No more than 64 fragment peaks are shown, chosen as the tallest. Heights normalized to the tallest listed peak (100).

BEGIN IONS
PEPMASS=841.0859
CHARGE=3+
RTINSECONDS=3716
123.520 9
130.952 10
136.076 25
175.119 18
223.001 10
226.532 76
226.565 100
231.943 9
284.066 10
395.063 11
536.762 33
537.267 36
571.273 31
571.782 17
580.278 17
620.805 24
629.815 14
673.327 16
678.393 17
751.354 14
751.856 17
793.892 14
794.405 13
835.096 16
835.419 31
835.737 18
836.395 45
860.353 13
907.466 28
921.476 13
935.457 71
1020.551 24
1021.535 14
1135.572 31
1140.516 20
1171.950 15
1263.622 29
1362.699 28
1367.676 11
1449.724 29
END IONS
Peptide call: RSDAATAYVHSVQDVQDNLYLR 0.99
Modified residues: none
Formula: C108H169N33O37
Calculated monoisotopic mass: 2520.2357 Da
Precursor error: +0.1 ppm
Explained intensity: 62%
Cleavages seen: 11 of 21
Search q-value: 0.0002
Residues the ladder does not order: R1-A7, Q16-D17, N18-L21
What each peak is: 175.119 [y1+], 678.393 [y5+], 921.476 [y7+], 1020.551 [y8+], 1135.572 [y9+], 1263.622 [y10+], 1362.699 [y11+], 1449.724 [y12+], 793.892 [y13++], 673.327 [b7+], 836.395 [b8+], 935.457 [b9+], 536.762 [b10++], 580.278 [b11++], 629.815 [b12++], 751.354 [b14++], 571.273 [b11-H2O++], 620.805 [b12-H2O++], 907.466 [a9+], 835.419 [prec-NH3+++], 136.076 [Imm-Y], 537.267 [b10++ M+1], 751.856 [b14++ M+1]

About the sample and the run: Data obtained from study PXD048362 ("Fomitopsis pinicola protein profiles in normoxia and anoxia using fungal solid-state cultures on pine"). The sample originates from Fomitopsis pinicola. Proteins were proteolysed with trypsin. The mass spectrometer was Orbitrap Exploris 480.